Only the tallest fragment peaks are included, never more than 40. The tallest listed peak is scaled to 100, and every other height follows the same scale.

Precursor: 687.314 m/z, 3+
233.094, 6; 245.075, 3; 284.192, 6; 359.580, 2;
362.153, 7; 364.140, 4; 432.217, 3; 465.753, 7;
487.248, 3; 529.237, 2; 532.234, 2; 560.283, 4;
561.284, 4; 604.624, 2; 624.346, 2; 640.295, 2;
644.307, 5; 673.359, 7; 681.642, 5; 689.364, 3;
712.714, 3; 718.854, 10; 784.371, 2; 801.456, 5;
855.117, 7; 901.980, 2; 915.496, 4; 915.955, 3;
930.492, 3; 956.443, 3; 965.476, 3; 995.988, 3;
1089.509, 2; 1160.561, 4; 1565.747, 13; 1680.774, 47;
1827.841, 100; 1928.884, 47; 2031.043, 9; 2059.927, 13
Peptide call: MTFDEYLDDEKIQEQR
Assignment confidence: firm, 99%
Mods: none; Monoisotopic mass: 2058.9204 Da; Bond coverage: 11 of 15; Precursor neutral mass: 2058.920 Da
Peak labels:
233.094, 6 b2; 245.075, 3 internal DE; 284.192, 6 unassigned; 359.580, 2 unassigned;
362.153, 7 b3-H2O; 364.140, 4 unassigned; 432.217, 3 y3; 465.753, 7 y7^2+;
487.248, 3 unassigned; 529.237, 2 unassigned; 532.234, 2 unassigned; 560.283, 4 y4;
561.284, 4 unassigned; 604.624, 2 unassigned; 624.346, 2 unassigned; 640.295, 2 unassigned;
644.307, 5 unassigned; 673.359, 7 y5; 681.642, 5 prec-NH3^3+; 689.364, 3 unassigned;
712.714, 3 unassigned; 718.854, 10 y11^2+; 784.371, 2 unassigned; 801.456, 5 y6;
855.117, 7 unassigned; 901.980, 2 unassigned; 915.496, 4 unassigned; 915.955, 3 unassigned;
930.492, 3 y7; 956.443, 3 y15-NH3^2+; 965.476, 3 unassigned; 995.988, 3 unassigned;
1089.509, 2 unassigned; 1160.561, 4 y9; 1565.747, 13 y12; 1680.774, 47 y13;
1827.841, 100 y14; 1928.884, 47 y15; 2031.043, 9 unassigned; 2059.927, 13 prec

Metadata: Sample: Flavobacterium johnsoniae. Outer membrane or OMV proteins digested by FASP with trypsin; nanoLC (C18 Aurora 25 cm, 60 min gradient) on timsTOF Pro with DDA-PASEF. Recorded for this sample: medium: CYE medium. Enzyme used for proteolysis: trypsin. The measurements were made on timsTOF Pro.